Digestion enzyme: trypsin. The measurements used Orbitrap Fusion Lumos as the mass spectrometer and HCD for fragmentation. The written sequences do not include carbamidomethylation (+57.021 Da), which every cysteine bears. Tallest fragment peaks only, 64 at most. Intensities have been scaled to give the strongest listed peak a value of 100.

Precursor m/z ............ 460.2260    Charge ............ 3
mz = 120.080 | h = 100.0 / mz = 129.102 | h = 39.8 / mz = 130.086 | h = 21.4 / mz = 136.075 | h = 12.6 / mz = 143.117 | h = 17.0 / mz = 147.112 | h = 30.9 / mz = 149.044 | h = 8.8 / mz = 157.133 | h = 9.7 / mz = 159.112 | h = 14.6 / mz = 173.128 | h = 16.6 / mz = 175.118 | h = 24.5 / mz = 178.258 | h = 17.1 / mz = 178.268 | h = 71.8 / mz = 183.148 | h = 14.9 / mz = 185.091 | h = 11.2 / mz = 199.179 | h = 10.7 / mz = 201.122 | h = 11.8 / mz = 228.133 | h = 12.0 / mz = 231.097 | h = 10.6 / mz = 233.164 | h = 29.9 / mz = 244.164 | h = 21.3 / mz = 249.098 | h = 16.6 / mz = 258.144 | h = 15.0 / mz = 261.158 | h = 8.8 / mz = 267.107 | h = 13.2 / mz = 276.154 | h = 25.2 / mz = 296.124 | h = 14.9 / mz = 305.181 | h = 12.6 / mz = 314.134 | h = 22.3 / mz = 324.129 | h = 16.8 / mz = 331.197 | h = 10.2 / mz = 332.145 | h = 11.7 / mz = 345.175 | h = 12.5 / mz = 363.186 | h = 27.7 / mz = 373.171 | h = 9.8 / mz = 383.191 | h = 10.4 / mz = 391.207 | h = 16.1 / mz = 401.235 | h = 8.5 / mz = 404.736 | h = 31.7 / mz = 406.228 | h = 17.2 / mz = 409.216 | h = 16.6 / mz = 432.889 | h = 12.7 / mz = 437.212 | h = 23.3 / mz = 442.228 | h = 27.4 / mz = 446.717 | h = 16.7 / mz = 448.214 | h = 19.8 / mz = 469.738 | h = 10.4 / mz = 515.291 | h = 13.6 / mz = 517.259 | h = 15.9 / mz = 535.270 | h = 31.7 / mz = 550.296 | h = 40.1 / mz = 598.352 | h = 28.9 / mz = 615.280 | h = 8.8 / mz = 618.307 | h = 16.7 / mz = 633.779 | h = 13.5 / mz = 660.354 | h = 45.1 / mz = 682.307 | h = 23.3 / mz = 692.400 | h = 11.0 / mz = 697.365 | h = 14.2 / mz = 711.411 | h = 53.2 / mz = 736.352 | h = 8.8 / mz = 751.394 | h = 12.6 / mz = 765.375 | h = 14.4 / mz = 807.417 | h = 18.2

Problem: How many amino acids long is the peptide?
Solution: Its length is 12 residues.

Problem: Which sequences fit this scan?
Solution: EHGLIFM(ox)ETSAK [almost certain, 99%]

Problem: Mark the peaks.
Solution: F immonium at 120.08, y1-H2O at 129.10, y1-NH3 at 130.09, y1 at 147.11, y2-NH3 at 201.12, b2-H2O at 249.10, b2 at 267.11, y3 at 305.18, b3 at 324.13, y4 at 406.23, a4 at 409.22, b4 at 437.21, y5-H2O at 517.26, y5 at 535.27, b5 at 550.30, y6-CH4SO at 618.31, y6 at 682.31, b6 at 697.37, y7-CH4SO at 765.38

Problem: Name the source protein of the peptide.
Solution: small monomeric GTPase (RAB2B, A0A096NNR2, Papio anubis), residues 140 to 151; it is shared, with other genes numbering 1.

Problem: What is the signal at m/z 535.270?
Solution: At m/z 535.270 the ion is y5, which denotes the last 5 residues (ETSAK), charge 1+.

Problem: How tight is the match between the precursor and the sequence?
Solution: The expected m/z is 460.2272, making the error -2.7 ppm.

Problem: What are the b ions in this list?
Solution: b2, b3, b4, b5 and b6.